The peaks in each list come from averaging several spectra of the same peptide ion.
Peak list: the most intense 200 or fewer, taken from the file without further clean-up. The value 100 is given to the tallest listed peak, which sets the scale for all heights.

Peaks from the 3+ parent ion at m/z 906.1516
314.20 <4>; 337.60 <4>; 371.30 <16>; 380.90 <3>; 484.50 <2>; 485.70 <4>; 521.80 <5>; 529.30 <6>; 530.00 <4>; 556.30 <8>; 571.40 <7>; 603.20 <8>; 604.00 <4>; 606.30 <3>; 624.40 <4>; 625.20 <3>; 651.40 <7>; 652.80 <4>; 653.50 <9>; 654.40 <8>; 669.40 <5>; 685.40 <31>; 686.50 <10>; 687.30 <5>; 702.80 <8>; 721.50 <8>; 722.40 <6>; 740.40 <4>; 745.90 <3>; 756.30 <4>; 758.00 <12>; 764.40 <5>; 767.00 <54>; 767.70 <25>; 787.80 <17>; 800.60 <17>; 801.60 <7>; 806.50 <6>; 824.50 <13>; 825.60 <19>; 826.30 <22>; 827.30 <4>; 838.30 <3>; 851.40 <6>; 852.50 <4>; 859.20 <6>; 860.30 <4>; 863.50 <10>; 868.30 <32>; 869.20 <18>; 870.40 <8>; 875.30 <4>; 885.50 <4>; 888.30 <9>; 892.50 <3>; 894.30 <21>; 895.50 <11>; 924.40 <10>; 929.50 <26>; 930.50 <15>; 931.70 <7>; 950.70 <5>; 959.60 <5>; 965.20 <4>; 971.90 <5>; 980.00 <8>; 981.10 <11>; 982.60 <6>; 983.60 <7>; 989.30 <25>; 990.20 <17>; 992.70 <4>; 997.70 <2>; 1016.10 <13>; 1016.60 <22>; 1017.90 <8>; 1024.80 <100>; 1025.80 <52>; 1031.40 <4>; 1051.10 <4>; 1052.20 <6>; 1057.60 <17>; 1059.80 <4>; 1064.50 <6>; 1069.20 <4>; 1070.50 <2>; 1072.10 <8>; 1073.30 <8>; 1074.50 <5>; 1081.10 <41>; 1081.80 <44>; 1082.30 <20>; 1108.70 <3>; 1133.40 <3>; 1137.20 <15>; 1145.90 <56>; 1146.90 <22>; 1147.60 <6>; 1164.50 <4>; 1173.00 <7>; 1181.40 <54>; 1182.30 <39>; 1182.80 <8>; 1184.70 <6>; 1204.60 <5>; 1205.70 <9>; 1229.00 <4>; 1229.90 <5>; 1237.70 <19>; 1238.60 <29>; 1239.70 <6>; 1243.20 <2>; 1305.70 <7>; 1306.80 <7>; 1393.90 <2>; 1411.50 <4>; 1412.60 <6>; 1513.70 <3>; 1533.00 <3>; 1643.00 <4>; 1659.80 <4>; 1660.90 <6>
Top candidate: ELLAEIAELSDKVTFKEDNSLPVR
Confidence in the match: 99%
Other contenders: none found
PTMs: none
Cleavages seen: 20 of 23
Protein match: Alkyl hydroperoxide reductase subunit F (ahpF, P35340)
Protein positions: 38-61
Protein's organism: Escherichia coli
Order not shown by the fragments: K12-V13, P22-R24
Marked peaks:
371.30 → y3
484.50 → y4
556.30 → b5
571.40 → y5
651.40 → b6-H2O
653.50 → y11^2
669.40 → b6
685.40 → y6
686.50 → y6+i
740.40 → b7
767.00 → y13^2
787.80 → y21^3
800.60 → y7
801.60 → y7+i
824.50 → y14^2
825.60 → y22^3
863.50 → y23^3
868.30 → y15^2
924.40 → y16^2
929.50 → y8
930.50 → y8+i
980.00 → y17-H2O^2
982.60 → b9
989.30 → y17^2
1016.60 → b18^2
1024.80 → y18^2
1057.60 → y9
1072.10 → y19-H2O^2
1081.10 → y19^2
1145.90 → y20^2
1181.40 → y21^2
1184.70 → b11
1204.60 → y10
1237.70 → y22^2
1305.70 → y11
1306.80 → y11+i
1533.00 → y13

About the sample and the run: The sample material stems from Escherichia coli. Fragmented by CID. Fragments were measured at unit resolution, so match them within 0.5 m/z.